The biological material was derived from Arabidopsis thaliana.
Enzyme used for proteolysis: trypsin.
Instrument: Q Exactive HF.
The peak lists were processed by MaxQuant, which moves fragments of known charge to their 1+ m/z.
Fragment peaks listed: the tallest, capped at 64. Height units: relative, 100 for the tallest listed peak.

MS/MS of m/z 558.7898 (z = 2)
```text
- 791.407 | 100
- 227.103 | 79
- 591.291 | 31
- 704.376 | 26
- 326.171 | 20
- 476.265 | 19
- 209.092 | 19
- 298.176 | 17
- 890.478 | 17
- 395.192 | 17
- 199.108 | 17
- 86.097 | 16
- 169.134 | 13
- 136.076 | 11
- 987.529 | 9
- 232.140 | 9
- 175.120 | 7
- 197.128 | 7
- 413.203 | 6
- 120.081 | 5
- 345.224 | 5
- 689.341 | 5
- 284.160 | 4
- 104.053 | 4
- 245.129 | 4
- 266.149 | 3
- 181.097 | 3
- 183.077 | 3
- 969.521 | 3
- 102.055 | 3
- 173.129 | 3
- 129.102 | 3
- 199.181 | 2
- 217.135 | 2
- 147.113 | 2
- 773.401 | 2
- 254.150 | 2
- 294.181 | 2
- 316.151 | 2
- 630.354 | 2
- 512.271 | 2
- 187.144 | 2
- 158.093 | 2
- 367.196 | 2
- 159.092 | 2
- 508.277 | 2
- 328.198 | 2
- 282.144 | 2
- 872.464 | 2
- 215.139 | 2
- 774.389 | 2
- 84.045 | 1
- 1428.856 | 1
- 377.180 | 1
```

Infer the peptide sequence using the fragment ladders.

The neutral mass of the precursor (m/z 558.7898, 2+) is 1115.565 Da.

For the y series, read from the C-terminus and start from water plus a proton (19.018):
y1 175.120: +156.102 = R
y2 232.140: +57.020 = G
y3 345.224: +113.084 = L/I
y4 476.265: +131.041 = M
y5 591.291: +115.026 = D
y6 704.376: +113.085 = L/I
y7 791.407: +87.031 = S
y8 890.478: +99.071 = V
y9 987.529: +97.051 = P
From the final y ion to the full peptide (MH+): 129.04 = a mass that would fit E

b-ion ladder, read starting at the N-terminus, from a single proton (1.007):
b2 227.103: +226.096 = a gap that may be E + P (this step gives no order)
b3 326.171: +99.068 = V
b4 413.203: +87.032 = S

The steps fix [129.04]PVSLDMLGR, where a mass stands for residues that they leave open. Any L could be I.

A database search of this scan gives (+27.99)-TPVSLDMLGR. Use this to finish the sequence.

(+27.99)-T weighs 129.043, for the gap of 129.04.
Whole peptide: calculated 1115.564 Da, measured 1115.565.

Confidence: high, 85%
Close rivals: T(+27.99)PVSLDMLGR (very low, 5%)
Peak annotations (top candidate):
ion	m/z
imm. L/I	86.097
a1	102.055
imm. M	104.053
y1-NH3	158.093
internal PV-CO	169.134
y1	175.120
internal PV	197.128
a2	199.108
b2-H2O	209.092
b2	227.103
y2	232.140
internal PVS-H2O	266.149
internal PVS	284.160
a3	298.176
internal SLD	316.151
b3	326.171
y3-NH3	328.198
y3	345.224
b4-H2O	395.192
b4	413.203
y4	476.265
b5-H2O	508.277
internal PVSLD	512.271
y5	591.291
y6	704.376
y7-H2O	773.401
y7	791.407
y8-H2O	872.464
y8	890.478
y9-H2O	969.521
y9	987.529